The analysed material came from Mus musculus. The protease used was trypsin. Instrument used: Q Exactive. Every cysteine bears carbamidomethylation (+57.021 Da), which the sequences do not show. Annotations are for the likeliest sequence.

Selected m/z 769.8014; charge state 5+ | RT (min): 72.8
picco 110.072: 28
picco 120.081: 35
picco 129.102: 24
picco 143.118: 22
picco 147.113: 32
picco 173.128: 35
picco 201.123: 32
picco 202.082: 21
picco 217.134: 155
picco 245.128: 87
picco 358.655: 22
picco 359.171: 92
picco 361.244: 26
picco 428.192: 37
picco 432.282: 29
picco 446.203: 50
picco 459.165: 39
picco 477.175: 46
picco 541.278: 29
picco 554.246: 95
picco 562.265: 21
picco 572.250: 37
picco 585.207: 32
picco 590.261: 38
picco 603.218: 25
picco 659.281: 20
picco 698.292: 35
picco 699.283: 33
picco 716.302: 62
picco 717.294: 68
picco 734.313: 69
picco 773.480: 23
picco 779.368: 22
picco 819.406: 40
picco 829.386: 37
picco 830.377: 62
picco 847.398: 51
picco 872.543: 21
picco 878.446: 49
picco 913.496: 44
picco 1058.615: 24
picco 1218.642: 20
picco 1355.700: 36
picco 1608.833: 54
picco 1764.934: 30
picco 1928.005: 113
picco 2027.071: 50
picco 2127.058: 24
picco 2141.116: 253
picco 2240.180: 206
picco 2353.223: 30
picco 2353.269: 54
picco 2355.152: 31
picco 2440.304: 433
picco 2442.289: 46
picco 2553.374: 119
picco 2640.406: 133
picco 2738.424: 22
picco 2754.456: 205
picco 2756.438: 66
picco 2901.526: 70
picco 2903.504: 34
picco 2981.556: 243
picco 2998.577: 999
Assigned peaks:
ion	m/z
y1 +K	147.113
y3 +TL	361.244
y4 +A	432.282
y7 +EVI	773.480
y8 +V	872.543
y10 +AD	1058.615
y11 +C	1218.642
y12 +H	1355.700
y15 +PGV	1608.833
y16 +R	1764.934
y17 +Y	1928.005
y18 +V	2027.071
y19 +N	2141.116
y20 +V	2240.180
y21 +L	2353.269
y22 +S	2440.304
y23 +I	2553.374
y24 +S	2640.406
y25 +N	2754.456
y26 +F	2901.526
y27 +P	2998.577
b4	477.175
b5 +I	590.261
b7 +SG	734.313
b8 +I	847.398
y1-18	129.102
y27-17	2981.556
b4-18	459.165
b5-18	572.250
b6-18	659.281
b7-18	716.302
b8-18	829.386
b8-17	830.377
a5	562.265
a8	819.406
internal IS-28	173.128
internal IS	201.123
internal NS	202.082
internal PF-28	217.134
internal PF	245.128
internal PFN	359.171
internal PFNS	446.203
imm. H	110.072
imm. F	120.081
What it could be:
1) CTNTISGIPFNSISLVNVYRPGVHCADVEVIATLK | secure, 99%
Modifications: only the fixed ones
Molecular formula: C169H274N46O52S2
Calculated monoisotopic mass: 3843.9652 Da
Error: +1.4 ppm
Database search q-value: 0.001
Protein: Chemokine subfamily B Cys-X-Cys (Ppbp, Q9EQI5)
Location: 54-88
Taxon: Mus musculus
Precursor neutral mass: 3843.971 Da
Stretches of unproven order: C1-T4, S6-G7, P21-V23, A26-D27, E29-I31, T33-L34